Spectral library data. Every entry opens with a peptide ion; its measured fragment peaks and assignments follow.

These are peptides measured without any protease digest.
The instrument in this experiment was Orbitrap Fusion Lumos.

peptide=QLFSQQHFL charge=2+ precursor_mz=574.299
* [101.071, 9] (a1)
* [110.071, 15] (immonium H)
* [120.080, 87] (immonium F)
* [129.102, 13]
* [137.079, 8]
* [196.144, 20]
* [197.128, 39]
* [214.155, 53] (a2)
* [224.139, 16] (b2-H2O)
* [242.149, 26] (b2)
* [271.143, 19]
* [279.170, 13] (y2)
* [348.151, 16]
* [372.190, 9] (b3-NH3)
* [416.228, 34] (y3)
* [455.349, 10]
* [481.214, 12] (internal SQQH)
* [526.276, 9] (y4-H2O)
* [527.260, 12] (y4-NH3)
* [544.287, 10] (y4)
* [600.286, 18]
* [628.281, 29]
* [655.318, 12] (y5-NH3)
* [672.348, 11] (y5)
* [691.285, 16]
* [693.290, 24]
* [714.356, 30] (b6-H2O)
* [742.350, 9] (y6-NH3)
* [759.377, 75] (y6)
* [775.350, 18]
* [823.420, 33]
* [851.413, 62] (b7-H2O)
* [889.416, 11] (y7-NH3)
* [906.441, 88] (y7)
* [970.483, 20]
* [998.478, 23] (b8-H2O)
* [1016.491, 10] (b8)
* [1019.529, 12] (y8)
* [1129.571, 100]
* [1147.692, 13]
Confidence in the match: 99%

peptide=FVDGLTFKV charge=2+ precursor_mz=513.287
* [120.081, 67] (immonium F)
* [129.102, 23]
* [132.102, 3]
* [169.097, 2]
* [173.128, 16]
* [201.123, 3]
* [219.149, 84] (a2)
* [229.154, 3] (y2-NH3)
* [246.180, 16] (y2)
* [247.143, 14] (b2)
* [272.160, 2] (internal GLT)
* [276.170, 14] (internal FK)
* [286.139, 5] (internal DGL)
* [300.191, 8]
* [362.169, 4] (b3)
* [369.175, 11]
* [371.191, 2]
* [377.217, 4] (internal TFK)
* [387.186, 9] (internal DGLT)
* [393.248, 11] (y3)
* [401.217, 2]
* [403.160, 2]
* [419.191, 2] (b4)
* [471.220, 2]
* [488.249, 3]
* [494.296, 11] (y4)
* [504.279, 2] (prec-H2O++)
* [506.259, 2]
* [516.244, 11]
* [534.255, 5]
* [607.379, 3] (y5)
* [615.310, 2] (b6-H2O)
* [633.320, 2] (b6)
* [662.348, 2]
* [664.401, 21] (y6)
* [680.359, 3]
* [761.416, 10] (y7-H2O)
* [779.427, 100] (y7)
* [860.486, 3] (y8-H2O)
* [878.495, 24] (y8)
Confidence in the match: 99%

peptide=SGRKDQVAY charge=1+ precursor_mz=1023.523
* [115.086, 3]
* [129.102, 9]
* [138.054, 5]
* [149.044, 6]
* [149.058, 4]
* [244.092, 3] (internal DQ)
* [268.176, 4]
* [273.166, 3] (a3)
* [284.134, 6]
* [301.161, 17] (b3)
* [412.229, 3] (b4-NH3)
* [429.255, 12] (b4)
* [446.281, 7]
* [471.255, 4] (internal KDQV)
* [472.298, 5]
* [509.246, 6]
* [527.256, 18] (b5-NH3)
* [544.282, 100] (b5)
* [638.286, 3]
* [644.345, 4] (a6)
* [655.312, 20] (b6-NH3)
* [672.341, 13] (b6)
* [685.066, 3]
* [723.366, 6] (y6)
* [726.384, 9]
* [729.383, 3]
* [736.367, 4]
* [737.357, 3]
* [743.410, 16] (a7)
* [754.378, 15] (b7-NH3)
* [771.407, 10] (b7)
* [798.453, 4]
* [814.450, 10] (a8)
* [825.423, 9] (b8-NH3)
* [842.444, 15] (b8)
* [860.455, 77]
* [970.681, 4]
* [993.508, 10]
* [1005.505, 16] (prec-H2O)
* [1006.495, 21] (prec-NH3)
Confidence in the match: 99%

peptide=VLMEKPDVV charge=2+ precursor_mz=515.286
* [104.053, 2] (immonium M)
* [118.086, 7] (y1)
* [129.102, 18]
* [136.075, 5]
* [165.054, 4]
* [182.081, 7]
* [185.164, 62] (a2)
* [213.087, 4] (internal PD)
* [213.159, 27] (b2)
* [217.136, 4]
* [217.154, 2] (y2)
* [240.133, 5] (internal EK-H2O)
* [253.117, 2]
* [258.144, 3] (internal EK)
* [261.089, 3] (internal ME)
* [312.154, 11] (internal PDV)
* [374.173, 3] (internal LME)
* [389.184, 5] (internal MEK)
* [429.233, 31] (y4)
* [440.248, 6] (internal KPDV)
* [473.242, 2] (b4)
* [551.281, 2]
* [557.328, 15] (y5)
* [569.291, 5]
* [597.287, 3]
* [601.264, 7]
* [663.309, 5]
* [668.360, 4] (y6-H2O)
* [672.337, 6]
* [682.321, 3]
* [686.370, 19] (y6)
* [700.332, 26]
* [714.349, 3]
* [776.391, 5]
* [799.399, 3] (y7-H2O)
* [813.416, 17] (b7)
* [817.410, 100] (y7)
* [847.429, 2]
* [912.482, 10] (b8)
* [930.494, 28] (y8)
Confidence in the match: 99%